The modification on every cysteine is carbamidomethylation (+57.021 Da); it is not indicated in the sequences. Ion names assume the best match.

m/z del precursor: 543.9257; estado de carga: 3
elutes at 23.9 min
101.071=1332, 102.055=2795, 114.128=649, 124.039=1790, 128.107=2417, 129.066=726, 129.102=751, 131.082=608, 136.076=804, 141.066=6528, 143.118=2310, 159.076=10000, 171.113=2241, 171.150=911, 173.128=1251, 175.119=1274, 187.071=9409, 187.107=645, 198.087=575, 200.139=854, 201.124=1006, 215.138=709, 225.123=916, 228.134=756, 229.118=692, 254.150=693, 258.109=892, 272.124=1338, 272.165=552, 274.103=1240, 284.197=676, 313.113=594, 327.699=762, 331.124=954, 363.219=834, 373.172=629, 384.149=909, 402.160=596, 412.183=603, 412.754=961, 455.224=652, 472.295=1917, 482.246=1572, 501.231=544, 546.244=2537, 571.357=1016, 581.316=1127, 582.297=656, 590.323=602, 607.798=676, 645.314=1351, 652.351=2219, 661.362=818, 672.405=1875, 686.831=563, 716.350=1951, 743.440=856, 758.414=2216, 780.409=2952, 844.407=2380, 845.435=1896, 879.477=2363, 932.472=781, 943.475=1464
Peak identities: 101.071 is Q immonium, 102.055 is E immonium, 159.076 is a2+, 175.119 is y1+, 187.071 is b2+, 258.109 is b3+, 272.124 is GDV internal, 274.103 is TGD internal, 331.124 is GTGD internal, 373.172 is TGDV internal, 482.246 is y4-CH4SO+, 546.244 is y4+, 581.316 is y5-CH4SO+, 607.798 is y11++, 645.314 is y5+, 652.351 is y6-CH4SO+, 686.831 is y13++, 716.350 is y6+, 780.409 is y7-CH4SO+, 844.407 is y7+, 879.477 is y8-CH4SO+, 943.475 is y8+
First choice: GEAGTGDVVQAVSHM(ox)R
Confidence in the match: firm
Mods: oxidation on M15 | Elemental formula: C65H108N22O25S | Mass error: -1.5 ppm | Bond coverage: 9 of 15 | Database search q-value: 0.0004 | Stretches of unproven order: G1-E2, G4-T5, G6-V8, S13-M15

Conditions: Peptides were generated by digestion with trypsin. Instrument used: Q Exactive HF. Fragmentation used: HCD.